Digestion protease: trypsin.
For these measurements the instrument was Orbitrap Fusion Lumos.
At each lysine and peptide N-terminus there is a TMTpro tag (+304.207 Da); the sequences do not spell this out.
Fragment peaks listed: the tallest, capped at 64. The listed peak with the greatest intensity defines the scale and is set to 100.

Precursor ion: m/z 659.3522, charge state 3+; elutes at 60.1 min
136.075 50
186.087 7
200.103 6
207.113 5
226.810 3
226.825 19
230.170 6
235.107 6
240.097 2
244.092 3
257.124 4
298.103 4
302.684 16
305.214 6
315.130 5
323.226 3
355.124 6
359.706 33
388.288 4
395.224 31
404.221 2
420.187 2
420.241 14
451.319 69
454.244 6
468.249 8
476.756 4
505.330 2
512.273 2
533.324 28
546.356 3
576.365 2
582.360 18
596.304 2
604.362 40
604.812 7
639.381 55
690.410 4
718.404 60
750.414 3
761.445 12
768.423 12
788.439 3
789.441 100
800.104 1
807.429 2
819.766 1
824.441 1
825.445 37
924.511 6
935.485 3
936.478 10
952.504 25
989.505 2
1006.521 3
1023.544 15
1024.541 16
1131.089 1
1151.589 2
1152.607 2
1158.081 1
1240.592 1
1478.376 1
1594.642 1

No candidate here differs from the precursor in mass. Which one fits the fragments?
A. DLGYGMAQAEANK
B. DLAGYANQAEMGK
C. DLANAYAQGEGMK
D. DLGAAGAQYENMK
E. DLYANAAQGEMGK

C, sequence DLANAYAQGEGMK. Tally of matched b and y ions: 3 for A, 8 for B, 14 for C, 7 for D and 10 for E.

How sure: very high, 99%
Ions assigned: 451.319: y1 +K; 582.360: y2 +M; 639.381: y3 +G; 768.423: y4 +E; 825.445: y5 +G; 1024.541: y7 +AQ; 420.241: b1 +D; 533.324: b2 +L; 604.362: b3 +A; 718.404: b4 +N; 789.441: b5 +A; 952.504: b6 +Y; 1023.544: b7 +A; 1151.589: b8 +Q; 750.414: y4-H2O; 807.429: y5-H2O; 404.221: y5-H2O(2+); 936.478: y6-NH3; 468.249: y6-H2O(2+); 935.485: b6-NH3; 1006.521: b7-NH3; 505.330: a2; 576.365: a3; 690.410: a4; 761.445: a5; 924.511: a6; 186.087: int. AN; 200.103: int. AQ; 207.113: int. AY-CO; 235.107: int. AY; 244.092: int. GEG; 257.124: int. ANA; 315.130: int. QGE; 420.187: int. ANAY; 136.075: Imm-Y; 305.214: intact tag